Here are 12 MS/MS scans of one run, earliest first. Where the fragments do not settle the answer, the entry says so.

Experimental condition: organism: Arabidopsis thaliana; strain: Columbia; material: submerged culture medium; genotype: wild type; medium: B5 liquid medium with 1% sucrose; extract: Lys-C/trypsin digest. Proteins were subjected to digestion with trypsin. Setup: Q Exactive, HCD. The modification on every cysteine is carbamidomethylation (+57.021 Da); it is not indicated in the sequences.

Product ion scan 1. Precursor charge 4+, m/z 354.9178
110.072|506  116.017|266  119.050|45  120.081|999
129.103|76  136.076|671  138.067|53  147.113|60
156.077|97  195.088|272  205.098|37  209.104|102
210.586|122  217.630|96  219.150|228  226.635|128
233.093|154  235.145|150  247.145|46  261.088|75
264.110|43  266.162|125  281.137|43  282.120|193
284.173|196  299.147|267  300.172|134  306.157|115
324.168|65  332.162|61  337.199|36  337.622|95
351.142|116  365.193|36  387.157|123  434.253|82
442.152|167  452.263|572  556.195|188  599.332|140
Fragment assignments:
| m/z | ion |
|---|---|
| 147.113 | y(1) |
| 284.173 | y(2) |
| 452.263 | y(4) |
| 226.635 | y(4)^2 |
| 599.332 | y(5) |
| 300.172 | y(5)^2 |
| 195.088 | b(2) |
| 282.120 | b(3) |
| 442.152 | b(4) |
| 556.195 | b(5) |
| 129.103 | y(1)-H2O |
| 266.162 | y(2)-H2O |
| 337.199 | y(3)-H2O |
| 434.253 | y(4)-H2O |
| 264.110 | b(3)-H2O |
| 209.104 | internal-AH |
| 219.150 | internal-VF-CO |
| 247.145 | internal-VF |
| 306.157 | internal-PAH |
| 110.072 | H immonium |
| 120.081 | F immonium |
| 136.076 | Y immonium |
Sequence: HGSCNYVFPAHK [99%]

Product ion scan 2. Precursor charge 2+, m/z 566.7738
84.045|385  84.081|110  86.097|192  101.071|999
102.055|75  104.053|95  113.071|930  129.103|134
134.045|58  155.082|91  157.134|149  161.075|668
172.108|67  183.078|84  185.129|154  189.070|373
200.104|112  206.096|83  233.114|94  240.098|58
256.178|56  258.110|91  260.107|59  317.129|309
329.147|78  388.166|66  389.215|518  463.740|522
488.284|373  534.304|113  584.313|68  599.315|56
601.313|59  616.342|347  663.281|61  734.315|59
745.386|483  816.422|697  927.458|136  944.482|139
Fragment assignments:
| m/z | ion |
|---|---|
| 134.045 | y(1) |
| 233.114 | y(2) |
| 389.215 | y(3) |
| 488.284 | y(4) |
| 616.342 | y(5) |
| 745.386 | y(6) |
| 816.422 | y(7) |
| 944.482 | y(8) |
| 189.070 | b(2) |
| 317.129 | b(3) |
| 388.166 | b(4) |
| 599.315 | y(5)-NH3 |
| 927.458 | y(8)-NH3 |
| 463.740 | y(8)-H2O^2 |
| 161.075 | a(2) |
| 172.108 | internal-QA-CO |
| 200.104 | internal-QA |
| 240.098 | internal-EQ-H2O |
| 256.178 | internal-VR |
| 258.110 | internal-EQ |
| 260.107 | internal-MQ |
| 329.147 | internal-QAE |
| 84.045 | E-H2O immonium |
| 101.071 | Q immonium |
| 102.055 | E immonium |
| 104.053 | M immonium |
Sequence: GMQAEQVRVD [99%]

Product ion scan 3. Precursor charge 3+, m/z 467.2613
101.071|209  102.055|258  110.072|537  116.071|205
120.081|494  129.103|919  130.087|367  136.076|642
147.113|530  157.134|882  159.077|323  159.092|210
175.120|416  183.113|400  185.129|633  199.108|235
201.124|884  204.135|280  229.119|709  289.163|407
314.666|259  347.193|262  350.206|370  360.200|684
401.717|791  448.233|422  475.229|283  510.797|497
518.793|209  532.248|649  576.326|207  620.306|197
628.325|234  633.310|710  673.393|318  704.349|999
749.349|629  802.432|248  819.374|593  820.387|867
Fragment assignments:
| m/z | ion |
|---|---|
| 147.113 | y(1) |
| 347.193 | y(3) |
| 673.393 | y(7) |
| 628.325 | b(5) |
| 314.666 | b(5)^2 |
| 129.103 | y(1)-H2O |
| 130.087 | y(1)-NH3 |
| 102.055 | E immonium |
Sequence: MRKPDVAAAIAEK [90%]
Further peaks fit a co-eluting peptide: LDAGQSWR (2+, m/z 466.73): y(1) 175.120, b(2) 229.119, y(3) 448.233, y(5) 633.310, y(6) 704.349, y(7) 819.374

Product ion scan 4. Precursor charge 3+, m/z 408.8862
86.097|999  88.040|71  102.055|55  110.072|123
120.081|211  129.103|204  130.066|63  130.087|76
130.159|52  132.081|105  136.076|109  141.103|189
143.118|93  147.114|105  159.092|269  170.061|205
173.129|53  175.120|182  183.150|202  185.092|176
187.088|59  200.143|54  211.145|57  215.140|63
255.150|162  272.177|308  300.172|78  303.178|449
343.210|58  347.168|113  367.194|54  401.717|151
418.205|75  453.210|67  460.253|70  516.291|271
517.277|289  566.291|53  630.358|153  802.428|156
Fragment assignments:
| m/z | ion |
|---|---|
| 147.114 | y(1) |
| 802.428 | y(6) |
| 401.717 | y(6)^2 |
| 129.103 | y(1)-H2O |
| 130.087 | y(1)-NH3 |
| 200.143 | y(3)-NH3^2 |
| 88.040 | a(1) |
| 185.092 | a(2) |
| 86.097 | L/I immonium |
| 102.055 | E immonium |
Sequence: DPPIPECLRK [60%]

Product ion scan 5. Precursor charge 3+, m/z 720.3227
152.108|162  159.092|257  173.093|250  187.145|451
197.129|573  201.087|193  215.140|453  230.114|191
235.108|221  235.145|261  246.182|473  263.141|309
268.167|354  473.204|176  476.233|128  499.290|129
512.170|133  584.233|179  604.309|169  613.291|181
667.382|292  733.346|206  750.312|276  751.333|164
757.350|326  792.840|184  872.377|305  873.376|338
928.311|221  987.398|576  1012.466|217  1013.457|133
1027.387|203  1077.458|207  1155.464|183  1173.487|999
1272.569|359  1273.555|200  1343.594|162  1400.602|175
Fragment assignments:
| m/z | ion |
|---|---|
| 246.182 | y(2) |
| 476.233 | y(4) |
| 613.291 | y(5) |
| 757.350 | y(7) |
| 872.377 | y(8) |
| 987.398 | y(9) |
| 1173.487 | y(10) |
| 1272.569 | y(11) |
| 1343.594 | y(12) |
| 1400.602 | y(13) |
| 751.333 | y(14)^2 |
| 215.140 | b(2) |
| 1155.464 | y(10)-H2O |
| 197.129 | b(2)-H2O |
| 268.167 | b(3)-H2O |
| 187.145 | a(2) |
| 173.093 | internal-TA |
| 201.087 | internal-AE |
| 230.114 | internal-TGA |
| 159.092 | W immonium |
| 873.376 | y(8) isotope |
Sequence: LTAEGGETGAVWDDGSHDDVK [99%]

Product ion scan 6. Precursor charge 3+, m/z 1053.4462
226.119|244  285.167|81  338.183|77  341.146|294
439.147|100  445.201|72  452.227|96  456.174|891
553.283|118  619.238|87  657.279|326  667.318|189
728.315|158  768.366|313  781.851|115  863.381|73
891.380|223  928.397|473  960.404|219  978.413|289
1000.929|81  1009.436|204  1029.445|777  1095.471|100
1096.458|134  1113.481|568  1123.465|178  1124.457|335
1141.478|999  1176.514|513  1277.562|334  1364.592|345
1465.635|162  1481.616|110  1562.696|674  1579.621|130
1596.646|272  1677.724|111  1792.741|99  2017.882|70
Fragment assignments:
| m/z | ion |
|---|---|
| 338.183 | y(2) |
| 452.227 | y(3) |
| 667.318 | y(5) |
| 768.366 | y(6) |
| 928.397 | y(7) |
| 1029.445 | y(8) |
| 1176.514 | y(9) |
| 1277.562 | y(10) |
| 1364.592 | y(11) |
| 1465.635 | y(12) |
| 1562.696 | y(13) |
| 781.851 | y(13)^2 |
| 1677.724 | y(14) |
| 1792.741 | y(15) |
| 1009.436 | y(17)^2 |
| 285.167 | b(2) |
| 445.201 | b(3) |
| 657.279 | b(5) |
| 728.315 | b(6) |
| 891.380 | b(7) |
| 978.413 | b(8) |
| 1141.478 | b(9) |
| 1481.616 | b(12) |
| 1596.646 | b(13) |
| 1000.929 | y(17)-NH3^2 |
| 960.404 | b(8)-H2O |
| 1123.465 | b(9)-H2O |
| 1124.457 | b(9)-NH3 |
| 1579.621 | b(13)-NH3 |
| 863.381 | a(7) |
| 1113.481 | a(9) |
| 226.119 | internal-PQ |
| 341.146 | internal-PQD |
| 456.174 | internal-PQDD |
Sequence: QRCPDAYSYPQDDPTSTFTCTNTNYR [99%]

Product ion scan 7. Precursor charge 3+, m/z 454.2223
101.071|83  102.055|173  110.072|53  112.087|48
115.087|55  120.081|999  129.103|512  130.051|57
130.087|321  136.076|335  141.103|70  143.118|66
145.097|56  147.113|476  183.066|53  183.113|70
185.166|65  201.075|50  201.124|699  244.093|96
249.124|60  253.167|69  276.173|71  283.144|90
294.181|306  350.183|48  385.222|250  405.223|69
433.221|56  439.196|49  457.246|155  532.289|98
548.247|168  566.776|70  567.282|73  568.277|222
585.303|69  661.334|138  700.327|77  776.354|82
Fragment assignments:
| m/z | ion |
|---|---|
| 147.113 | y(1) |
| 294.181 | y(2) |
| 457.246 | y(3) |
| 585.303 | y(4) |
| 700.327 | y(5) |
| 566.776 | y(8)^2 |
| 385.222 | b(3) |
| 532.289 | b(4) |
| 661.334 | b(5) |
| 776.354 | b(6) |
| 129.103 | y(1)-H2O |
| 130.087 | y(1)-NH3 |
| 276.173 | y(2)-H2O |
| 568.277 | y(4)-NH3 |
| 201.124 | a(2) |
| 244.093 | internal-DQ |
| 433.221 | internal-RFE |
| 439.196 | internal-QYF |
| 548.247 | internal-RFED |
| 101.071 | Q immonium |
| 102.055 | E immonium |
| 112.087 | R-NH3 immonium |
| 120.081 | F immonium |
| 136.076 | Y immonium |
| 567.282 | y(8)^2 isotope |
Sequence: DLRFEDQYFK [99%]

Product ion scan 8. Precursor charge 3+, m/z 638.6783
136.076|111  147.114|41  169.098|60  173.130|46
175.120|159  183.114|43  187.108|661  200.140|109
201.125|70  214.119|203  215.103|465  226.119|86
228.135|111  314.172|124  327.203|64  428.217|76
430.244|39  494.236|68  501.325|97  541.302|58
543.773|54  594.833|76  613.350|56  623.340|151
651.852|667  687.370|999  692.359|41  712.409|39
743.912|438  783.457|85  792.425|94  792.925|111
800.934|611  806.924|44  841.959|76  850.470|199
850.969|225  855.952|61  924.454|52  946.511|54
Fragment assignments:
| m/z | ion |
|---|---|
| 175.120 | y(1) |
| 501.325 | y(4) |
| 594.833 | y(10)^2 |
| 623.340 | y(11)^2 |
| 651.852 | y(12)^2 |
| 687.370 | y(13)^2 |
| 743.912 | y(14)^2 |
| 800.934 | y(15)^2 |
| 850.470 | y(16)^2 |
| 215.103 | b(2) |
| 314.172 | b(3) |
| 428.217 | b(4) |
| 541.302 | b(5) |
| 613.350 | y(5)-NH3 |
| 712.409 | y(6)-NH3 |
| 783.457 | y(7)-NH3 |
| 946.511 | y(8)-NH3 |
| 792.425 | y(15)-NH3^2 |
| 841.959 | y(16)-NH3^2 |
| 187.108 | a(2) |
| 200.140 | internal-NL-CO |
| 214.119 | internal-VN |
| 226.119 | internal-PQ |
| 228.135 | internal-NL |
| 327.203 | internal-VNL |
| 136.076 | Y immonium |
| 792.925 | y(15)-NH3^2 isotope |
| 850.969 | y(16)^2 isotope |
Sequence: DVVNLAGGPQYAVELGRR [99%]

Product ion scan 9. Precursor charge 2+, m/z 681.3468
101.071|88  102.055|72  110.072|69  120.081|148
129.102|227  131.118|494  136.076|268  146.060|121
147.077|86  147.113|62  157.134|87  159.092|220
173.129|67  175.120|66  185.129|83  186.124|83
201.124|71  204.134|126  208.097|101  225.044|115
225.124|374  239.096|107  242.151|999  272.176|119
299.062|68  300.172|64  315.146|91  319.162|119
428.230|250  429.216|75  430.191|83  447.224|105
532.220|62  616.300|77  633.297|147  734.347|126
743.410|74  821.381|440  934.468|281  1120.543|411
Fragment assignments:
| m/z | ion |
|---|---|
| 147.113 | y(1) |
| 204.134 | y(2) |
| 319.162 | y(3) |
| 447.224 | y(4) |
| 633.297 | y(5) |
| 734.347 | y(6) |
| 821.381 | y(7) |
| 934.468 | y(8) |
| 1120.543 | y(9) |
| 242.151 | b(2) |
| 428.230 | b(3) |
| 129.102 | y(1)-H2O |
| 186.124 | y(2)-H2O |
| 429.216 | y(4)-H2O |
| 430.191 | y(4)-NH3 |
| 616.300 | y(10)-NH3^2 |
| 225.124 | b(2)-NH3 |
| 173.129 | internal-LS-CO |
| 201.124 | internal-LS |
| 272.176 | internal-WL-CO |
| 300.172 | internal-WL |
| 315.146 | internal-QW |
| 101.071 | Q immonium |
| 159.092 | W immonium |
Sequence: IQWLSTWQDGK [99%]

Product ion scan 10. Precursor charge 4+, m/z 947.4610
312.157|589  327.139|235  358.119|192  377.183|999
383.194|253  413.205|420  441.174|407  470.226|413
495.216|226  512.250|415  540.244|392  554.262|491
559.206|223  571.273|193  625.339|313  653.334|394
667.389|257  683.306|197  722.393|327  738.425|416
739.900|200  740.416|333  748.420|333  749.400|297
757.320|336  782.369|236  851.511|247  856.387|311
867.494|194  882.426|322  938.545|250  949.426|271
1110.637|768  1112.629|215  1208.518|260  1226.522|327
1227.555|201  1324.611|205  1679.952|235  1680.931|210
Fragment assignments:
| m/z | ion |
|---|---|
| 949.426 | y(9) |
| 748.420 | b(15)^2 |
| 1679.952 | b(17) |
| 739.900 | b(15)-NH3^2 |
Sequence: SVANSVTVKPELAQALASNCGASLPVDASPTVDCTTVG [60%]

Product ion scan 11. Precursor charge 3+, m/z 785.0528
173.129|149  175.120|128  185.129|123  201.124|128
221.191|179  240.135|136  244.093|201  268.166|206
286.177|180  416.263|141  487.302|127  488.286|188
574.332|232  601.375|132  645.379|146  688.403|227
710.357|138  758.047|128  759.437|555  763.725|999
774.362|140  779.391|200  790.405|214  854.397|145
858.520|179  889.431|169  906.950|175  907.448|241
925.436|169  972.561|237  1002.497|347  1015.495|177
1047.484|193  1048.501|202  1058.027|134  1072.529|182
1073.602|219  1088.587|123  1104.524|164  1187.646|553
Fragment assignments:
| m/z | ion |
|---|---|
| 790.405 | y(14)^2 |
| 774.362 | b(6) |
| 1047.484 | b(18)^2 |
| 710.357 | b(6)-CH4SO |
| 763.725 | parent-CH4SO^3 |
| 779.391 | parent-NH3^3 |
Sequence: RQNM[+15.9949]LDEIEREFEAATSGLK [60%]

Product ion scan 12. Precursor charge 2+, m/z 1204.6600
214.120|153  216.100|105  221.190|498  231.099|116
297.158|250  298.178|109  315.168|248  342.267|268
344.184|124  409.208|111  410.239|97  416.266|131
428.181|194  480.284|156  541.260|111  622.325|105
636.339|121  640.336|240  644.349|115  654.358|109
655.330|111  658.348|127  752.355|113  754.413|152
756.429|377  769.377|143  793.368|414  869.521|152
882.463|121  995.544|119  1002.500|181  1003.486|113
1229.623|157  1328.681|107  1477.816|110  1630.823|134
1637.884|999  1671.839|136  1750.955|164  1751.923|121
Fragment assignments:
| m/z | ion |
|---|---|
| 480.284 | y(4) |
| 756.429 | y(6) |
| 869.521 | y(7) |
| 1637.884 | y(14) |
| 1750.955 | y(15) |
| 214.120 | b(2) |
| 315.168 | b(3) |
| 658.348 | b(6) |
| 297.158 | b(3)-H2O |
| 410.239 | b(4)-H2O |
| 640.336 | b(6)-H2O |
| 754.413 | b(7)-NH3 |
| 216.100 | internal-NT |
| 231.099 | internal-TE |
| 298.178 | internal-LPS |
| 344.184 | internal-LTE |
| 428.181 | internal-PSNE |
Sequence: VNTLTELPSNEDLLILYGLYK [90%]